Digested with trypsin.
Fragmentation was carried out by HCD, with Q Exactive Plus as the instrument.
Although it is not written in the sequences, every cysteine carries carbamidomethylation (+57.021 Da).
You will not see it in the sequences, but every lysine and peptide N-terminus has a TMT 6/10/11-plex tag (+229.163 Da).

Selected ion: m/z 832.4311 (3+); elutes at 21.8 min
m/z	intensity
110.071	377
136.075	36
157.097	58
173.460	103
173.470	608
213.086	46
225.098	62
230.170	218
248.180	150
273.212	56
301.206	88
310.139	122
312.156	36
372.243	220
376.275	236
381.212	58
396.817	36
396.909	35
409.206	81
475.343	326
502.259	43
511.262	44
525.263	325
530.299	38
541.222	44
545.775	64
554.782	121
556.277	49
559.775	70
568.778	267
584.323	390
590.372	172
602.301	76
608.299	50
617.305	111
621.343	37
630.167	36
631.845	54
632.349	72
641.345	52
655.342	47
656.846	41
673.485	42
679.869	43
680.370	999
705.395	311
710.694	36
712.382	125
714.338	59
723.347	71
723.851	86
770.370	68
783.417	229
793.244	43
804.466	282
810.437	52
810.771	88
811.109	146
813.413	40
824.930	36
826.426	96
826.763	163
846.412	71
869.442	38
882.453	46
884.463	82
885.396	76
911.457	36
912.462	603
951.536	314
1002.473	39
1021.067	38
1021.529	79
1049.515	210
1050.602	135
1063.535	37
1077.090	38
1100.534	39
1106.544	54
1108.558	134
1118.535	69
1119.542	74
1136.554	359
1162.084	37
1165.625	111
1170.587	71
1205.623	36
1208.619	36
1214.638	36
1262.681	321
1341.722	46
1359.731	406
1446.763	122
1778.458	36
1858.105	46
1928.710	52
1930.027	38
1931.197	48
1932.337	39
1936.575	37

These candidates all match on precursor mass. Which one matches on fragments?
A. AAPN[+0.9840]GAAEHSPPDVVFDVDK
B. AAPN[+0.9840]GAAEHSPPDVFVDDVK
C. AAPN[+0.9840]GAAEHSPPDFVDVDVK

Option B. Tally of matched b and y ions: 24 for A, 27 for B and 25 for C.

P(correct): 0.98
Labelled peaks: 680.370 [y10 2+] | 912.462 [b8] | 1359.731 [y10] | 584.323 [b4] | 110.071 [immonium H] | 1136.554 [b10] | 475.343 [y2] | 525.263 [b9 2+] | 1262.681 [y9] | 951.536 [y6] | 705.395 [y4] | 804.466 [y5] | 568.778 [b10 2+] | 376.275 [y1] | 783.417 [b7] | 372.243 [b2] | 230.170 [whole tag] | 1049.515 [b9] | 590.372 [y3] | 826.763 [parent-H2O 3+ M+1] | 1050.602 [y7] | 1108.558 [a10] | 712.382 [b6] | 310.139 [int. PPD] | 1446.763 [y11] | 617.305 [b11 2+] | 1165.625 [y8] | 826.426 [parent-H2O 3+] | 301.206 [b1] | 723.851 [b13 2+ M+1] | 884.463 [a8] | 409.206 [int. PPDV] | 1021.529 [a9] | 1119.542 [b10-H2O M+1] | 632.349 [y9 2+ M+1] | 723.347 [b13 2+] | 846.412 [b15 2+] | 559.775 [b10-H2O 2+] | 1118.535 [b10-H2O] | 225.098 [int. HS] | 714.338 [b13-H2O 2+] | 273.212 [a1] | 631.845 [y9 2+] | 641.345 [b5] | 608.299 [b11-H2O 2+] | 556.277 [int. PPDVF] | 655.342 [int. PPDVFV] | 213.086 [int. PN[+0.9840]] | 1341.722 [y10-H2O] | 541.222 [int. PN[+0.9840]GAAE] | 312.156 [int. PDV]